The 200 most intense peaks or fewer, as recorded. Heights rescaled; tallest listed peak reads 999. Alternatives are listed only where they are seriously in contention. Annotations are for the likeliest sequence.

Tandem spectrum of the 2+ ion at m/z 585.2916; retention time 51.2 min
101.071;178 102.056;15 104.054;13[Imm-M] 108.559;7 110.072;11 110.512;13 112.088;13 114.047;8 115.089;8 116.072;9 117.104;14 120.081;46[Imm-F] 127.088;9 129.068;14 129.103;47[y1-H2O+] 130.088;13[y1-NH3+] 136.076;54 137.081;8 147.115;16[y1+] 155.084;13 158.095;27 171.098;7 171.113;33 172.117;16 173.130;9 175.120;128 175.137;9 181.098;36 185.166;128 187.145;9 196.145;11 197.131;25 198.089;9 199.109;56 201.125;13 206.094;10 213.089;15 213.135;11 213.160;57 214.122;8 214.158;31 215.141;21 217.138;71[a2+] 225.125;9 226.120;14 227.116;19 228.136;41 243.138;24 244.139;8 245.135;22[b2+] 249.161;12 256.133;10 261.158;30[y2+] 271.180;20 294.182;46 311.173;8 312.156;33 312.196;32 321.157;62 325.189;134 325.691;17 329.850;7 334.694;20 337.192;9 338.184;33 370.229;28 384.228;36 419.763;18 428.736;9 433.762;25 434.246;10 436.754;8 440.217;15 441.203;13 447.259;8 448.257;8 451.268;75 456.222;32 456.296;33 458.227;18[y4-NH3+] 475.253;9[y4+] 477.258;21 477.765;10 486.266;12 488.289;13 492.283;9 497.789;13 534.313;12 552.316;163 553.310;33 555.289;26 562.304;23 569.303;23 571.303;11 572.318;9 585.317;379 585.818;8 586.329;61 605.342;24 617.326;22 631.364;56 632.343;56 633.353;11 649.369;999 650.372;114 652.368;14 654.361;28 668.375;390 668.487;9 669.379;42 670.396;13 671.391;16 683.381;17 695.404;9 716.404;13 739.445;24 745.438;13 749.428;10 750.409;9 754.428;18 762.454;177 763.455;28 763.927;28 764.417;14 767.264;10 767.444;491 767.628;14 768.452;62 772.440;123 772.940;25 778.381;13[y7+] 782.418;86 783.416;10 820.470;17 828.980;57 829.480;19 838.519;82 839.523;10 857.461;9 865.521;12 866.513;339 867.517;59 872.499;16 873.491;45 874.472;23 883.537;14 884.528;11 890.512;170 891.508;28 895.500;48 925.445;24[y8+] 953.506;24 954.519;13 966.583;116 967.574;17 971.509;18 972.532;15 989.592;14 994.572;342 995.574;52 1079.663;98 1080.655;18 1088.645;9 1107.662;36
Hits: {"MLFTAMDVNK": 0.90}
Calculated mass: 1168.5621 Da; Precursor mass error: +5.6 ppm; Intensity explained: 4%; Observed mass: 1168.569 Da; Order not shown by the fragments: M1-L2, T4-M6, D7-V8

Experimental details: The sample was prepared from Saccharomyces cerevisiae. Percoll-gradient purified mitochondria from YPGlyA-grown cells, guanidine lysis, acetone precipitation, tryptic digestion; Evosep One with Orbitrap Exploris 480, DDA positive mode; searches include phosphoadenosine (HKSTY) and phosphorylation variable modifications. The sample: material: mitochondria; genotype: wild type; method: Orbitrap Exploris 480, DDA positive mode. Proteins were cut into peptides with trypsin. Peptide fragmentation: HCD.